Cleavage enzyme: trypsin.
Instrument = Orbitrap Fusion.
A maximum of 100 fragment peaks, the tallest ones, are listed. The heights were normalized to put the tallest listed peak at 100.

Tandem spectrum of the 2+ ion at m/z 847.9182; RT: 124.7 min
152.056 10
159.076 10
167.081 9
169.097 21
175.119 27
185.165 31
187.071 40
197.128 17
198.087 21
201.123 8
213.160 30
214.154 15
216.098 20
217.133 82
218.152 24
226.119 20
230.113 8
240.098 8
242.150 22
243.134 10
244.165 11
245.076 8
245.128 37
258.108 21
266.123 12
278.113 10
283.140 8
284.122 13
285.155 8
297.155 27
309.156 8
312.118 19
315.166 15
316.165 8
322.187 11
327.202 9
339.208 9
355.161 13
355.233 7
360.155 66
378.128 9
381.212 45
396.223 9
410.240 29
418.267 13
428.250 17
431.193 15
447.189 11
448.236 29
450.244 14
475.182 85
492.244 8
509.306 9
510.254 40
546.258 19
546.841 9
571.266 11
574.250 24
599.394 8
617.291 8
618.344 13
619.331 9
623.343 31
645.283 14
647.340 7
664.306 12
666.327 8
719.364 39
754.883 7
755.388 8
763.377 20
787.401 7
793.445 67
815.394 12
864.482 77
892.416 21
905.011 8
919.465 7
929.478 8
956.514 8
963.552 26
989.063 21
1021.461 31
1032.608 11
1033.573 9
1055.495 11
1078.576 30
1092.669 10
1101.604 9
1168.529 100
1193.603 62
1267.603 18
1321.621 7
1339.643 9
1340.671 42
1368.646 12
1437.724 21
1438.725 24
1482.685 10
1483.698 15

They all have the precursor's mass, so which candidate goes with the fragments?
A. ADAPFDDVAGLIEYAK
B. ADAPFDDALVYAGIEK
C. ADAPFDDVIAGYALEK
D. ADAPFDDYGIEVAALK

Which one? A, ADAPFDDVAGLIEYAK.

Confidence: firm, 99%
Labelled peaks: 159.08 = a2; 187.07 = b2; 201.12 = y2-NH3; 218.15 = y2; 230.11 = a3; 240.10 = b3-H2O; 242.15 = int. AGL; 258.11 = b3; 284.12 = int. DAP; 316.17 = int. APF; 355.16 = b4; 355.23 = int. AGLI; 360.16 = int. PFD; 378.13 = int. FDD; 381.21 = y3; 431.19 = int. DAPF; 475.18 = int. PFDD; 492.24 = y4-H2O; 510.25 = y4; 574.25 = int. PFDDV; 623.34 = y5; 645.28 = int. PFDDVA; 719.36 = y13²⁺; 754.88 = y14²⁺; 755.39 = y14²⁺ iso1; 793.45 = y7; 864.48 = y8; 963.55 = y9; 1078.58 = y10; 1193.60 = y11; 1340.67 = y12; 1437.72 = y13; 1438.73 = y13 iso1
Likely also present: IVNTVFEEVTDAMAR [z=2] - 175.12 = y1; 213.16 = b2; 327.20 = b3; 428.25 = b4; 448.24 = y4; 664.31 = y6; 763.38 = y7; 892.42 = y8; 1021.46 = y9; 1168.53 = y10; 1267.60 = y11; 1368.65 = y12; 1482.69 = y13